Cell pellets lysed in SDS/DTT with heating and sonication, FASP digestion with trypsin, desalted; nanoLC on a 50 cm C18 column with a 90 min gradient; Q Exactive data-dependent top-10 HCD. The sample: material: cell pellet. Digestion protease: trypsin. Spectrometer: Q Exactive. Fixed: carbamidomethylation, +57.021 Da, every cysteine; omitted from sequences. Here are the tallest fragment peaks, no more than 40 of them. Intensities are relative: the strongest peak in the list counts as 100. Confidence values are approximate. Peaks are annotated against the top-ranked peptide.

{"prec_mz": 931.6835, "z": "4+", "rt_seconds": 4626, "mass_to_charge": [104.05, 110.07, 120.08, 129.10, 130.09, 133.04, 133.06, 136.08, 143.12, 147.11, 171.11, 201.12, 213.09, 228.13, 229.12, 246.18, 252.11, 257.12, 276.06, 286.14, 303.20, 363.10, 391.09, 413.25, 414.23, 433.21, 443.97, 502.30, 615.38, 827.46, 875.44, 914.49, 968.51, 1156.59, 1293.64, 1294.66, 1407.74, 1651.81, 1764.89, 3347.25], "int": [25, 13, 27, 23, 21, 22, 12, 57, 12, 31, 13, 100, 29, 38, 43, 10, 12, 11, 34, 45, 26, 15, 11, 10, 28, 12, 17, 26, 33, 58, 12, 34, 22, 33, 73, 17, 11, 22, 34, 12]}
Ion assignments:
- 201.12: a2
- 1293.64: y12
- 827.46: y8
- 136.08: immonium Y
- 286.14: b3
- 229.12: b2
- 228.13: int(IN)
- 1764.89: y16
- 914.49: y9
- 276.06: int(DC)
- 1156.59: y11
- 615.38: y6
- 147.11: y1
- 213.09: int(PD)
- 414.23: y8(2+)
- 120.08: immonium F
- 502.30: y5
- 303.20: y3
- 104.05: immonium M
- 129.10: y1-H2O
- 1651.81: y15
- 133.04: immonium C(cam)
- 130.09: y1-NH3
- 363.10: int(CDS)
- 171.11: int(IG)
- 110.07: immonium H
- 143.12: int(IG-CO)
- 433.21: int(FGLD)
- 252.11: int(HN)
- 391.09: int(DCD)
- 257.12: int(AQG)
- 246.18: y2
- 413.25: y4-H2O
Call: DIGYTNAEFGLDCDSMAVINMIHNQSPDIAQGVK [0.90]
Molecular formula: C158H247N43O55S3 | Mass error: +0.9 ppm | Bonds covered: 13 of 33 | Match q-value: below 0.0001 | Protein match: S-adenosylmethionine synthase (metK, A0A0B7GQP7) | Residues: 77-110 | Neutral mass: 3722.705 Da